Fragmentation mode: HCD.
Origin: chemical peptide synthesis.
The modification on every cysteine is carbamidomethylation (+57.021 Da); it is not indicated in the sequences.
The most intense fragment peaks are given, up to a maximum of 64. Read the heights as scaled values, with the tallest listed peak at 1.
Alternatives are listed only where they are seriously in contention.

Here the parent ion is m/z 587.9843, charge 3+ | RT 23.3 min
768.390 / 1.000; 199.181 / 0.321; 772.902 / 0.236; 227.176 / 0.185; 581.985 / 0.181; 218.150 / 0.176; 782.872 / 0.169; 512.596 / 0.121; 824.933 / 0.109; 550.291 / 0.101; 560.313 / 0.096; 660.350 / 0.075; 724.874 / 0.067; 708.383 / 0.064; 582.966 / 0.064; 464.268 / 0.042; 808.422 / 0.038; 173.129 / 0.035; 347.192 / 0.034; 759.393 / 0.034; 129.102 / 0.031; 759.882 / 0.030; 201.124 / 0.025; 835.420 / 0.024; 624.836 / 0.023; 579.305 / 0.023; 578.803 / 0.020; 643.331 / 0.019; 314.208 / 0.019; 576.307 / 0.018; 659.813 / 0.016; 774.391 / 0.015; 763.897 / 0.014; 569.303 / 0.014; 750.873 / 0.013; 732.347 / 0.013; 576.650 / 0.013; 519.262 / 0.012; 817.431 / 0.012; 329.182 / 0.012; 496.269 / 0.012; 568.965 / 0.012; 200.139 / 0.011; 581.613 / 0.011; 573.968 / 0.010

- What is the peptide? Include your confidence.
  LLSEAEKRPYIDEAK (0.99)

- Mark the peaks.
  218.150 [y2]; 347.192 [y3]; 835.420 [y7]; 496.269 [y8 2+]; 560.313 [y9 2+]; 624.836 [y10 2+]; 660.350 [y11 2+]; 724.874 [y12 2+]; 768.390 [y13 2+]; 512.596 [y13 3+]; 824.933 [y14 2+]; 550.291 [y14 3+]; 227.176 [b2]; 314.208 [b3]; 643.331 [b6]; 464.268 [b8 2+]; 708.383 [b12 2+]; 772.902 [b13 2+]; 808.422 [b14 2+]; 129.102 [y1-H2O]; 200.139 [y2-H2O]; 201.124 [y2-NH3]; 329.182 [y3-H2O]; 759.882 [y13-NH3 2+]; 763.897 [b13-H2O 2+]; 199.181 [a2]; 581.985 [p-H2O 3+]